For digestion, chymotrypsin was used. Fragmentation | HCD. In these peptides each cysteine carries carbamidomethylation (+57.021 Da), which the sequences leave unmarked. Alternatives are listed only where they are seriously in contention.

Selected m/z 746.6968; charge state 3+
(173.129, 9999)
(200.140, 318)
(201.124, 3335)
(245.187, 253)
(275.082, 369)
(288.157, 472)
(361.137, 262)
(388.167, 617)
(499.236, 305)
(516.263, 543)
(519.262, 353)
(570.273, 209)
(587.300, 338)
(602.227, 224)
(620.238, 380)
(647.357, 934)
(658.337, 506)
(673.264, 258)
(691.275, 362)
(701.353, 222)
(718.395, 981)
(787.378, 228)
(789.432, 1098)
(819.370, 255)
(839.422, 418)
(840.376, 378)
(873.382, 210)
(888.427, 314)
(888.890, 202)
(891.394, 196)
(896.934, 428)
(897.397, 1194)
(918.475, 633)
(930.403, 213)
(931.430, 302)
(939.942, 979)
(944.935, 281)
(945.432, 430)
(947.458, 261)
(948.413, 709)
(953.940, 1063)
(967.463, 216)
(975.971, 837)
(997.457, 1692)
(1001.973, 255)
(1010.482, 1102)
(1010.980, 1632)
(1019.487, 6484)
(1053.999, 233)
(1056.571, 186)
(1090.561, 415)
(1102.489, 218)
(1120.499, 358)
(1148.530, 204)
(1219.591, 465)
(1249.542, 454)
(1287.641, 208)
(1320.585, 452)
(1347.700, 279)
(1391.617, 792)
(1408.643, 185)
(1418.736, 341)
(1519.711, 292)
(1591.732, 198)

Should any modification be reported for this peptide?
No reportable modification.

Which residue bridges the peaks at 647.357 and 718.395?
The step is 71.038; alanine (A) has residue mass 71.037 and matches it.

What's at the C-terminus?
Leucine or isoleucine [L/I].

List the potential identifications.
TVSGTDCVAKEATEAAKCNLL, 0.99

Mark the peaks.
| m/z | ion |
|---|---|
| 173.129 | a2 |
| 200.140 | AK internal |
| 201.124 | b2 |
| 245.187 | y2 |
| 275.082 | CN internal |
| 288.157 | b3 |
| 361.137 | SGTD internal |
| 388.167 | CNL internal |
| 516.263 | KCNL internal |
| 519.262 | y4 |
| 647.357 | y5 |
| 718.395 | y6 |
| 789.432 | y7 |
| 839.422 | y15(2+) |
| 873.382 | b9-18 |
| 888.427 | y16-17(2+) |
| 891.394 | b9 |
| 896.934 | y16(2+) |
| 918.475 | y8 |
| 931.430 | b18-18(2+) |
| 947.458 | y17(2+) |
| 967.463 | y18-17(2+) |
| 975.971 | y18(2+) |
| 997.457 | b19(2+) |
| 1010.482 | y19-18(2+) |
| 1010.980 | y19-17(2+) |
| 1019.487 | b10 |
| 1053.999 | b20(2+) |
| 1090.561 | y10 |
| 1148.530 | b11 |
| 1347.700 | y12 |
| 1418.736 | y13 |
| 1591.732 | b16 |

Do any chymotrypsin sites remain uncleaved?
The chain stayed uncut after L20, which makes 1.

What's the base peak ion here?
m/z 173.129 represents a2, namely the first 2 residues (TV), charge 1+, minus CO.

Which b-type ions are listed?
b2, b3, b9, b10, b11, b16, b19 and b20.

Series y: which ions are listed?
y2, y4, y5, y6, y7, y8, y10, y12, y13, y15, y16, y17 and y18.